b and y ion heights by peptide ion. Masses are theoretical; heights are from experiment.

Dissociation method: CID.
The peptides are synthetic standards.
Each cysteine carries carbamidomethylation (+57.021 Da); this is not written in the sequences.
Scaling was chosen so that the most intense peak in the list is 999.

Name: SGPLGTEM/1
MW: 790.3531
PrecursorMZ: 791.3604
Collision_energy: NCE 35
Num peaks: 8
355.198 164 b4+
380.149 18 y3+
412.219 109 b5+
437.170 73 y4+
513.267 400 b6+
642.309 999 b7+
647.307 708 y6+
704.328 36 y7+

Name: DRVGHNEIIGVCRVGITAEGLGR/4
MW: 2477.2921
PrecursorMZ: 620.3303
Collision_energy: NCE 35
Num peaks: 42
283.146 51 b5++
340.167 218 b6++
402.246 90 y4+
404.688 999 b7++
428.225 26 b4+
461.230 807 b8++
517.773 307 b9++
519.956 64 y15+++
531.289 77 y5+
546.283 38 b10++
554.955 38 b15+++
557.651 13 y16+++
565.284 166 b5+
592.649 77 b16+++
595.817 38 b11++
600.665 13 y17+++
602.326 77 y6+
626.332 38 b17+++
638.679 13 y18+++
644.843 128 y12++
650.011 13 b18+++
679.327 26 b6+
684.365 26 y19+++
693.025 51 b19+++
694.377 90 y13++
703.373 77 y7+
712.032 13 b20+++
722.888 833 y14++
736.395 13 y21+++
779.430 897 y15++
803.418 13 b14++
808.370 77 b7+
816.457 13 y8+
831.928 26 b15++
835.972 538 y16++
873.479 26 y9+
888.470 64 b16++
900.493 102 y17++
921.454 77 b8+
957.515 26 y18++
972.547 13 y10+
974.513 13 b18++

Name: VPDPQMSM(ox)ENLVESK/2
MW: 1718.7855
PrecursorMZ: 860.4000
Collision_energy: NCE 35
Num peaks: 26
312.155 83 b3+
363.187 83 y3+
462.256 83 y4+
526.750 62 y9++
537.267 62 b5+
575.340 42 y5+
592.270 42 y10++
656.300 42 y11++
668.307 104 b6+
689.383 104 y6+
704.826 999 y12++
755.339 21 b7+
762.339 104 y13++
810.866 500 y14++
818.425 62 y7+
902.375 21 b8+
965.461 62 y8+
1031.417 62 b9+
1052.493 291 y9+
1145.460 62 b10+
1183.533 208 y10+
1258.544 125 b11+
1357.613 125 b12+
1408.645 229 y12+
1486.655 146 b13+
1523.672 104 y13+

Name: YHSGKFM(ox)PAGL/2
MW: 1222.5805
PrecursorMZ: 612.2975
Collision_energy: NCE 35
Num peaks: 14
301.130 589 b2+
357.213 160 y4+
388.162 70 b3+
504.249 50 y5+
518.239 360 b9++
530.766 250 y10++
546.750 120 b10++
573.278 40 b5+
651.317 20 y6+
720.346 10 b6+
779.412 10 y7+
836.433 190 y8+
867.382 180 b7+
923.466 999 y9+

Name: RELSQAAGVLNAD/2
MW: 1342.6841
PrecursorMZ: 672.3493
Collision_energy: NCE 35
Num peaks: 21
319.125 70 y3+
399.235 30 b3+
432.209 220 y4+
456.749 90 b9++
486.267 20 b4+
513.291 50 b10++
531.277 30 y5+
570.312 180 b11++
588.299 160 y6+
605.831 999 b12++
614.326 100 b5+
659.336 80 y7+
685.363 140 b6+
730.373 60 y8+
756.400 270 b7+
813.421 80 b8+
858.432 20 y9+
912.490 689 b9+
945.464 30 y10+
1025.574 270 b10+
1139.617 30 b11+

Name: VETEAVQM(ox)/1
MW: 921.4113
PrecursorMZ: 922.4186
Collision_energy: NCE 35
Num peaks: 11
294.112 450 y2+
330.166 20 b3+
393.180 320 y3+
459.209 40 b4+
464.217 260 y4+
530.246 350 b5+
593.260 230 y5+
629.314 929 b6+
694.308 430 y6+
757.373 999 b7+
823.350 20 y7+

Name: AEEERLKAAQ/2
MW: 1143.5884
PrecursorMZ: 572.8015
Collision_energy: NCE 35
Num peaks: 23
201.087 160 b2+
218.114 290 y2+
265.668 30 y5++
289.151 120 y3+
330.130 60 b3+
343.719 20 y6++
408.240 460 y7++
417.246 709 y4+
428.730 70 b7++
459.172 50 b4+
464.248 999 b8++
472.762 839 y8++
499.767 699 b9++
530.330 140 y5+
537.283 130 y9++
615.273 160 b5+
686.431 210 y6+
728.357 260 b6+
815.473 130 y7+
856.452 959 b7+
927.489 679 b8+
944.516 220 y8+
998.527 649 b9+

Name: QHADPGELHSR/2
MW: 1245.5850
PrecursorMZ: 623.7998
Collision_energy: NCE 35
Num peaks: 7
452.189 174 b4+
512.294 43 y4+
559.771 43 y10++
606.263 304 b6+
795.411 999 y7+
910.438 87 y8+
981.475 130 y9+

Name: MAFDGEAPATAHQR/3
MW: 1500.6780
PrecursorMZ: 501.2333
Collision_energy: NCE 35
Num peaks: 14
175.119 50 y1+
203.085 90 b2+
350.153 40 b3+
390.709 30 y7++
426.228 60 y8++
440.236 10 y3+
465.180 40 b4+
490.749 20 y9++
519.260 120 y10++
576.773 250 y11++
650.307 999 y12++
651.244 210 b6+
685.826 330 y13++
780.411 30 y7+

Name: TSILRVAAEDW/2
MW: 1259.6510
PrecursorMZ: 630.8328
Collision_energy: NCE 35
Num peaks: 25
189.087 20 b2+
205.097 330 y1+
302.171 360 b3+
320.124 519 y2+
371.235 40 b7++
406.753 40 b8++
415.255 40 b4+
449.167 130 y3+
471.274 110 b9++
480.251 40 y8++
520.204 669 y4+
528.788 440 b10++
536.793 90 y9++
571.356 170 b5+
580.309 20 y10++
591.241 170 y5+
670.425 190 b6+
690.309 120 y6+
741.462 999 b7+
812.499 529 b8+
846.410 170 y7+
941.541 819 b9+
959.495 440 y8+
1056.568 819 b10+
1072.579 50 y9+

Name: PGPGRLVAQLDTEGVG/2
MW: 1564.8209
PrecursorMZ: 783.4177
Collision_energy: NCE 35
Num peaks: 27
361.172 20 y4+
438.756 60 b9++
462.219 50 y5+
465.257 30 b5+
495.298 40 b10++
552.812 240 b11++
577.246 40 y6+
578.341 70 b6+
603.336 80 b12++
629.344 30 y12++
657.854 30 y13++
667.857 270 b13++
677.409 250 b7+
690.330 110 y7+
696.367 889 b14++
706.381 70 y14++
734.891 50 y15++
745.902 999 b15++
748.446 190 b8+
818.389 30 y8+
876.505 200 b9+
889.426 40 y9+
989.589 180 b10+
1104.616 260 b11+
1205.664 40 b12+
1334.706 10 b13+
1391.728 20 b14+

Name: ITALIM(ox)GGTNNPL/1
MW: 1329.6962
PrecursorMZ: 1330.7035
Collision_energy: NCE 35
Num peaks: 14
615.310 10 y6+
659.380 60 b6+
672.331 70 y7+
716.401 20 b7+
773.423 40 b8+
819.367 150 y8+
874.470 50 b9+
932.451 70 y9+
988.513 140 b10+
1045.535 60 y10+
1102.556 999 b11+
1116.572 90 y11+
1199.609 100 b12+
1217.620 40 y12+